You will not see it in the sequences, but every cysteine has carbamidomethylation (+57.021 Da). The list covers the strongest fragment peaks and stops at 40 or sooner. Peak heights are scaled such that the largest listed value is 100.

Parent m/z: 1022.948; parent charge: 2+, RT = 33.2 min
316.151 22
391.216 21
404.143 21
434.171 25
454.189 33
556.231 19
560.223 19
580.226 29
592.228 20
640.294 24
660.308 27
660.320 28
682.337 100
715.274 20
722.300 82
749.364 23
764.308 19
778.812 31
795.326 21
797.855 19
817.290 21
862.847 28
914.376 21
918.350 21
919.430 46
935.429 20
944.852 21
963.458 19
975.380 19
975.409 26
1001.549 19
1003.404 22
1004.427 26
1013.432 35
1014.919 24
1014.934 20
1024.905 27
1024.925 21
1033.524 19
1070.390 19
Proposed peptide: GGSYSQAASSNSAQGSDVSLTA
How sure: tentative, 60%
Runners-up: something else, tentative, 40%
Precursor neutral mass: 2043.881 Da
Assigned peaks: 391.216 is y4, 434.171 is b5-H2O, 580.226 is b6, 722.300 is b8, 749.364 is y8

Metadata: Sample source (organism): Homo sapiens. Recorded for this sample: material: esophagogastric junction tissue. Enzyme: trypsin. MS instrument: autoflex.